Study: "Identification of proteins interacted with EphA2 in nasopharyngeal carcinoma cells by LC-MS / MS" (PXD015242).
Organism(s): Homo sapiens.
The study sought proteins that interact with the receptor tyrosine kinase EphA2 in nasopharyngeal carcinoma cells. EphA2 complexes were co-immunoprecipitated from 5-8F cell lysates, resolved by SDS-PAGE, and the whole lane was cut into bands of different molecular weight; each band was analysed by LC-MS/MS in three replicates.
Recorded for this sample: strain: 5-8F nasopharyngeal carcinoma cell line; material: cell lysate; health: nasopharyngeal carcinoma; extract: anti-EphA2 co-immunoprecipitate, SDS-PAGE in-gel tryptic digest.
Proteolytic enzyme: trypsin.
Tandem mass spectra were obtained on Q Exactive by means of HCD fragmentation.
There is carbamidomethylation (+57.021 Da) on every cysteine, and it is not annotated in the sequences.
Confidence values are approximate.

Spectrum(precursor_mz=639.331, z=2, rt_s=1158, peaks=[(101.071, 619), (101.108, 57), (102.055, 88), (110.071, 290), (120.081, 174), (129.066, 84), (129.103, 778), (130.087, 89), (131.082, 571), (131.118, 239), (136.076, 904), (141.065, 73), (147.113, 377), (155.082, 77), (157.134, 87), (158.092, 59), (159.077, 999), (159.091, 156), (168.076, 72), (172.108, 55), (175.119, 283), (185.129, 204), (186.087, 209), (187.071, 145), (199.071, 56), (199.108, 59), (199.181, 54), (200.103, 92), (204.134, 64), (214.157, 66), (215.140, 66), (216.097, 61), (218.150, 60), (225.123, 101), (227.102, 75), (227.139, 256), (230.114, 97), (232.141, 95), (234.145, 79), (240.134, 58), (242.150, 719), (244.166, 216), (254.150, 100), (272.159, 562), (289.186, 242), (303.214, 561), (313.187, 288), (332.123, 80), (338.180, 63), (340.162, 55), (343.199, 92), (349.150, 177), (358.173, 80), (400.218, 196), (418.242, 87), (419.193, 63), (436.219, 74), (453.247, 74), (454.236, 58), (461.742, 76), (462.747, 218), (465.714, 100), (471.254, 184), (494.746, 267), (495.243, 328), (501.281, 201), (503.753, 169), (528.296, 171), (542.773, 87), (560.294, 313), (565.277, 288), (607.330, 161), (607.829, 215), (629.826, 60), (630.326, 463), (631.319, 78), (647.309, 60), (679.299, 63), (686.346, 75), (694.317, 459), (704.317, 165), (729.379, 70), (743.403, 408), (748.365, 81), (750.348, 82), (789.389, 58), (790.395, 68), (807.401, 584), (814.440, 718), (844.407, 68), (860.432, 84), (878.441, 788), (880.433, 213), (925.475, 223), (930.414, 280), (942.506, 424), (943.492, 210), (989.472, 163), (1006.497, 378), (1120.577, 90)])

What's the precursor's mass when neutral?
M = (m/z − 1.00728) × 2 = 1276.647 Da.

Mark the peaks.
{"y1": 147.113, "y2": 303.214, "y3": 418.242, "y4": 565.277, "y5": 694.317, "y6": 807.401, "y7": 878.441, "y8": 1006.497, "y8++": 503.753, "y9++": 560.294, "b2": 159.077, "b3": 272.159, "b4": 400.218, "b5": 471.254, "y1-H2O": 129.103, "y1-NH3": 130.087, "y4-CH4SO": 501.281, "y6-CH4SO": 743.403, "y6-H2O": 789.389, "y7-CH4SO": 814.440, "y8-CH4SO": 942.506, "y8-NH3": 989.472, "y8-H2O++": 494.746, "y8-NH3++": 495.243, "y9-CH4SO++": 528.296, "b2-H2O": 141.065, "b3-H2O": 254.150, "b5-H2O": 453.247, "b5-NH3": 454.236, "a2": 131.082, "a3": 244.166, "p-CH4SO++": 607.330, "p-H2O++": 630.326, "internal AL-CO": 157.134, "internal QA-CO": 172.108, "internal AL": 185.129, "internal QA": 200.103, "internal LQ-CO": 214.157, "internal LQ": 242.150, "internal ALQ": 313.187, "imm(Q)": 101.071, "imm(K)": 101.108, "imm(E)": 102.055, "p-CH4SO++ isotope": 607.829}

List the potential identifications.
#1 SALQALEM[+15.9949]DRK: near certain

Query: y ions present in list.
y1, y2, y3, y4, y5, y6, y7, y8 and y9.

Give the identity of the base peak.
The identity of the m/z 159.077 peak is b2: the first 2 residues (SA), charge 1+.

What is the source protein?
Spliceosome associated factor 3, U4/U6 recycling protein (SART3, Q15020), residues 758 to 768.